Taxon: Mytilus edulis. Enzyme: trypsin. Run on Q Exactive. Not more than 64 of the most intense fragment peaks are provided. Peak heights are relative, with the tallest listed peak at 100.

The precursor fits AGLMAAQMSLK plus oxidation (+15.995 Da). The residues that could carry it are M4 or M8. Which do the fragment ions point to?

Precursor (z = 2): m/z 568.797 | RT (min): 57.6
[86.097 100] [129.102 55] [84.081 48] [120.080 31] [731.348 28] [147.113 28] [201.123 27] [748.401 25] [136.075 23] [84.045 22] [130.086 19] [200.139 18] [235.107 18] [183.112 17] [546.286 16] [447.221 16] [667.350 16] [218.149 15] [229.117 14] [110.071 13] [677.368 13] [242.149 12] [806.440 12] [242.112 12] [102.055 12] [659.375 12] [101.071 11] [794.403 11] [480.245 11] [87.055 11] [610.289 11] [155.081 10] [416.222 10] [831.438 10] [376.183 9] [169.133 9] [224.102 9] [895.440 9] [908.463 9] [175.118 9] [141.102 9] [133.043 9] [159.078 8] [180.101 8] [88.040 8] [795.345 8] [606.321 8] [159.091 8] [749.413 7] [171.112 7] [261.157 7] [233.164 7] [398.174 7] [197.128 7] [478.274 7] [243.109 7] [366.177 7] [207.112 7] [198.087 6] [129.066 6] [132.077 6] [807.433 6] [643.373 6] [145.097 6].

The evidence from y(5)+ at 606.321, y(6)+ at 677.368 and y(7)+ at 748.401 fits M4 and not M8. The modification resides on M4; written in full, AGLM(ox)AAQMSLK.

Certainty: 0.90
Fragment matches: 84.045 [Imm-Q-NH3], 84.081 [Imm-K-NH3], 86.097 [Imm-L/I], 101.071 [a(2)+], 129.066 [b(2)+], 129.102 [y(1)-H2O+], 130.086 [y(1)-NH3+], 147.113 [y(1)+], 242.149 [b(3)+], 478.274 [y(4)+], 606.321 [y(5)+], 677.368 [y(6)+], 748.401 [y(7)+], 831.438 [y(8)-CH4SO+], 895.440 [y(8)+]
Further peaks fit a co-eluting peptide: ASTAFLVANDK (2+, m/z 568.80): 159.078 [b(2)+], 376.183 [y(3)+], 447.221 [y(4)+], 546.286 [y(5)+], 659.375 [y(6)+], 806.440 [y(7)+]